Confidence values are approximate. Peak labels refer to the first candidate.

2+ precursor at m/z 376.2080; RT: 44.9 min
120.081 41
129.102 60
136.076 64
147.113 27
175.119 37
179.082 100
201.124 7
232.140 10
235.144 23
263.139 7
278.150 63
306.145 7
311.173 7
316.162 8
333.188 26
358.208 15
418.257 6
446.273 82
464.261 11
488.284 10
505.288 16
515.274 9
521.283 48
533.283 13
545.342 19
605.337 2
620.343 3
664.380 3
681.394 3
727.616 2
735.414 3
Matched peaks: 446.273 (y4); 278.150 (a3); 120.081 (immonium F); 175.119 (y1); 333.188 (y3); 232.140 (y2); 316.162 (y3-NH3); 306.145 (b3); 664.380 (y6)
Likeliest peptide: SAFLTGR
Confidence in the match: 98%
Other candidates: none
PTMs: none
Chemical formula: C33H54N10O10
Theoretical neutral mass: 750.4024 Da
Error: -1.3 ppm
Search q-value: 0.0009
Source protein: Arylsulfatase F (ARSF, P54793)
Protein positions: 83-89
Precursor neutral mass: 750.401 Da
Order not shown by the fragments: A2-F3

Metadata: Source organism: Homo sapiens. The sample: strain: MDA-MB-231; material: cell lysate; extract: RNA pull-down with biotinylated antisense probe, on-bead tryptic digest. Digested with trypsin. Note that the data were acquired on Orbitrap Exploris 480 with HCD fragmentation.